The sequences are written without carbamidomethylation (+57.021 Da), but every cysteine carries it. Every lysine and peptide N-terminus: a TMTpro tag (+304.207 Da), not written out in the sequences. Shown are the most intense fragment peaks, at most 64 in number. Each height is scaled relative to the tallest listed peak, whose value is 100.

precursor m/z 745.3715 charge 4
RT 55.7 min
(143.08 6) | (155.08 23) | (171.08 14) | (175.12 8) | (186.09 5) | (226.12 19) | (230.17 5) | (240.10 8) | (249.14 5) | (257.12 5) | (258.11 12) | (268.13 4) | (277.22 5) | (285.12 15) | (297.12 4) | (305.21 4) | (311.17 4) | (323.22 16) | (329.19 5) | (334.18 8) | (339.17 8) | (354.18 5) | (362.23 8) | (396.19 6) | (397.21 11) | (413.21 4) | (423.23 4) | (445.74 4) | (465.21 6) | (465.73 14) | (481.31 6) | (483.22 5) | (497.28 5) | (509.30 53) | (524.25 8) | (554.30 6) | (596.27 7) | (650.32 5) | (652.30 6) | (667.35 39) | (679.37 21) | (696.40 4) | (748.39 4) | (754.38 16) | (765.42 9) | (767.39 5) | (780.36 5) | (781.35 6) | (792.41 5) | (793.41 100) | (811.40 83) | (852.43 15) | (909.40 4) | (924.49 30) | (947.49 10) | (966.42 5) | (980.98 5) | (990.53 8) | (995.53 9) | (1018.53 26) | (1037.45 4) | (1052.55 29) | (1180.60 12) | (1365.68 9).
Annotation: 175.12 (y1), 329.19 (y3), 497.28 (y5), 249.14 (y5^2), 554.30 (y6), 667.35 (y7), 334.18 (y7^2), 754.38 (y8), 811.40 (y9), 924.49 (y10), 995.53 (y11), 1052.55 (y12), 1180.60 (y13), 1365.68 (y15), 767.39 (y17^2), 852.43 (y19^2), 980.98 (y22^2), 362.23 (b1), 509.30 (b2), 679.37 (b4), 793.41 (b5), 947.49 (b7), 1018.53 (b8), 650.32 (y7-NH3), 481.31 (a2), 765.42 (a5), 990.53 (a8), 143.08 (int(P(+15.99)G-CO)), 155.08 (int(PG)), 171.08 (int(P(+15.99)G)), 186.09 (int(GQ)), 226.12 (int(PGA)), 240.10 (int(P(+15.99)GS-H2O)), 257.12 (int(QQ)), 258.11 (int(P(+15.99)GS)), 268.13 (int(P(+15.99)GP)), 285.12 (int(P(+15.99)GN)), 339.17 (int(PGAP(+15.99))), 354.18 (int(PAGQ)), 396.19 (int(PGAP(+15.99)G)), 483.22 (int(PGAP(+15.99)GS)), 524.25 (int(P(+15.99)GPAGQ)), 305.21 (whole tag)
Peptide candidates:
#1 GFP(+15.99)GNPGAP(+15.99)GSP(+15.99)GPAGQQGAIGSP(+15.99)GPAGPR [70%]

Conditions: Sample organism: Homo sapiens. Proteolytic enzyme: trypsin. The peptide ions were fragmented by HCD; the mass spectrometer was Orbitrap Exploris 480.